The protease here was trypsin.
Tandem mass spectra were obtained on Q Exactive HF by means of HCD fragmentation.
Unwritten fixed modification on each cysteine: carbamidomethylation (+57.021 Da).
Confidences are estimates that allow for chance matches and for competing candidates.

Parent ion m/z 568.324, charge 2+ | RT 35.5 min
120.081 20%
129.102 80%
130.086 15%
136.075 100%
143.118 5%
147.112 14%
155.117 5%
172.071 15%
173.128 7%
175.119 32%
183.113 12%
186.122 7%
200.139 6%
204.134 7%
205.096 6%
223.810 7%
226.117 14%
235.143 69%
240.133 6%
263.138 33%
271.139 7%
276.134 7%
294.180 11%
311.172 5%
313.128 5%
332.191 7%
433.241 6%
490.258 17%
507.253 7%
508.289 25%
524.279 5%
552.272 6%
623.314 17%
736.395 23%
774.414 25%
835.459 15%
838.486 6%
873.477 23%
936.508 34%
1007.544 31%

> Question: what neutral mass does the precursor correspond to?
The neutral mass is 1134.633 Da, from (m/z − 1.00728) × 2.

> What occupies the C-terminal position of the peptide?
Arginine, R.

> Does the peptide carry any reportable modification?
No, nothing to report.

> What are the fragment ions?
[(136.075, "imm Y"), (936.508, "y8"), (175.119, "y1"), (1007.544, "y9"), (508.289, "y4"), (736.395, "y6"), (623.314, "y5"), (835.459, "y7"), (183.113, "b2-NH3"), (200.139, "b2")]

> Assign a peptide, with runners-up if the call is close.
KATVIDAYVR (secure, 99%)
Probable second peptide in the scan: VYVGNLGTGAGK/2 at m/z 568.31, with y1 147.112, y2 204.134, b2 263.138, y4 332.191, y5 433.241, y6 490.258, y10 873.477